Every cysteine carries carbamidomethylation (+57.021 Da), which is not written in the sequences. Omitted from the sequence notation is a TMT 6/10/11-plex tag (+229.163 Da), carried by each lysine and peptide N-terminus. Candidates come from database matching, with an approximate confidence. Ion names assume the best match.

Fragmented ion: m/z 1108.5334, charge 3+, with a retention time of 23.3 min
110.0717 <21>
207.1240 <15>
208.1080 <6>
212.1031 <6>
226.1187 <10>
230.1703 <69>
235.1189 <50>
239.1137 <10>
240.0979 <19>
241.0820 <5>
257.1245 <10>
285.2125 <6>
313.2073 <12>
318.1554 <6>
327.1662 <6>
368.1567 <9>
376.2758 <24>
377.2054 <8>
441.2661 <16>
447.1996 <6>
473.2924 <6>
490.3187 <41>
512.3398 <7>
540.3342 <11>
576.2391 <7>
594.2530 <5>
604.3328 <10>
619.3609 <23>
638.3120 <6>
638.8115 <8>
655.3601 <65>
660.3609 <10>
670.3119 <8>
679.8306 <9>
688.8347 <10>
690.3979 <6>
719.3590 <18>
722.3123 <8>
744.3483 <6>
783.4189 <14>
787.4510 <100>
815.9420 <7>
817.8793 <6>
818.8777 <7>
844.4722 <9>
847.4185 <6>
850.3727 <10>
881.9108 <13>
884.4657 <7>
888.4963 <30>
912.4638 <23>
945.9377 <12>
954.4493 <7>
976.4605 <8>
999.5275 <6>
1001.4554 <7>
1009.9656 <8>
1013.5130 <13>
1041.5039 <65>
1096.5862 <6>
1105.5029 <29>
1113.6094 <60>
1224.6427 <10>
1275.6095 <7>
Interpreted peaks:
mz,ion
376.2758,y1 +K
490.3187,y2 +N
619.3609,y3 +E
690.3979,y4 +A
787.4510,y5 +P
888.4963,y6 +T
1113.6094,y8 +PQ
377.2054,b1 +M(+15.99)
604.3328,b3 +QV
719.3590,b4 +D
847.4185,b5 +Q
976.4605,b6 +E
1105.5029,b7 +E
670.3119,b9^2 +PH
473.2924,y2-NH3
999.5275,y7-NH3
1096.5862,y8-NH3
1224.6427,y9-NH3
441.2661,b2-CH4SO
540.3342,b3-CH4SO
655.3601,b4-CH4SO
783.4189,b5-CH4SO
912.4638,b6-CH4SO
1041.5039,b7-CH4SO
1275.6095,b9-CH4SO
207.1240,int PH-CO
226.1187,int QP
235.1189,int PH
239.1137,int HT
257.1245,int QQ
327.1662,int PQT
368.1567,int HTE
594.2530,int PHTEE
722.3123,int PHTEEQ
110.0717,imm. H
230.1703,cleaved tag
Suggested sequence: M(+15.99)QVDQEEPHTEEQQQQPQTPAENK, probability 0.99
Mods: oxidation on M1 | Chemical formula: C132[13C]8H221N37[15N]2O52S | Mass error: +0.2 ppm | Bond coverage: 14 of 23 | Protein match: Heat shock 70 kDa protein 4 (Hspa4, Q61316) | Neutral mass: 3322.578 Da | Order not fixed by the main ion series: Q2-V3, P8-H9, T10-Q16, P17-Q18

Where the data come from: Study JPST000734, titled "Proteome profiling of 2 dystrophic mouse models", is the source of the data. The origin of the sample is Mus musculus. Sample conditions: strain: C57BL/6 background; material: tibialis anterior muscle; health: mixed: healthy and Duchenne muscular dystrophy models; time: 80 weeks of age; multiplexed genotypes: wild type, mdx, mdx52 (3 mice each); fraction: IEF fraction 24. Digestion enzyme: trypsin. These are HCD spectra acquired on Q Exactive.